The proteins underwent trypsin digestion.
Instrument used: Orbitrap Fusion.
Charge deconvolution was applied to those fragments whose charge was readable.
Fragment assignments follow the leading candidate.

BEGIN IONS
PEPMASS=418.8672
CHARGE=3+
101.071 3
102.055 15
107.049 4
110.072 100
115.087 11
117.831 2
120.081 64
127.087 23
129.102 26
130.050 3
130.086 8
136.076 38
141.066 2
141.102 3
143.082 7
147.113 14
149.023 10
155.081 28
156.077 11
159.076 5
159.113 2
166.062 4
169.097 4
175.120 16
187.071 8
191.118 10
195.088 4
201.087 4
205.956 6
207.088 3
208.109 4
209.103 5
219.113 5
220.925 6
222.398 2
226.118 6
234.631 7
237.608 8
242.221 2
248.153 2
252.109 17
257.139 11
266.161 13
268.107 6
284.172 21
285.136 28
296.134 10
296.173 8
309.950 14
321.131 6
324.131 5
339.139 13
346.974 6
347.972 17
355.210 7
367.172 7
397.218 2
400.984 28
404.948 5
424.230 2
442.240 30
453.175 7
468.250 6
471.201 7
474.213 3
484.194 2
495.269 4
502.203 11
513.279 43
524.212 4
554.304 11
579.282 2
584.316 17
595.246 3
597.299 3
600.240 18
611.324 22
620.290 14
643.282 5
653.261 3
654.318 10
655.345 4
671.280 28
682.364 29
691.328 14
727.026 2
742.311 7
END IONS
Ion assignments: {"102.055": "imm(E)", "110.072": "imm(H)", "115.087": "int(AA-CO)", "120.081": "imm(F)", "129.102": "y1-H2O", "130.086": "y1-NH3", "141.066": "int(AS-H2O)", "143.082": "int(AA)", "147.113": "y1", "159.076": "int(AS)", "187.071": "int(GE)", "195.088": "int(HG)", "201.087": "int(EA)", "209.103": "int(AH)", "257.139": "y5++", "266.161": "y2-H2O", "284.172": "y2", "285.136": "b2", "296.134": "int(SAH)", "324.131": "int(HGE)", "355.210": "y3", "367.172": "int(ASAH)", "424.230": "y4-H2O", "442.240": "y4", "453.175": "int(HGEE)", "471.201": "b4", "495.269": "y5-H2O", "513.279": "y5", "584.316": "y6", "600.240": "b5", "643.282": "a6", "653.261": "b6-H2O", "655.345": "y7", "671.280": "b6", "742.311": "b7"}
Ranking:
  FHGEEAAASAHK 0.99
Chemical formula: C54H79N17O18 | Monoisotopic mass: 1253.5789 Da | Error: +0.7 ppm | Matched intensity: 54% | Backbone bonds with an ion: 9 of 11 | Observed mass: 1253.580 Da | Order taken from the database: F1-H2, G3-E4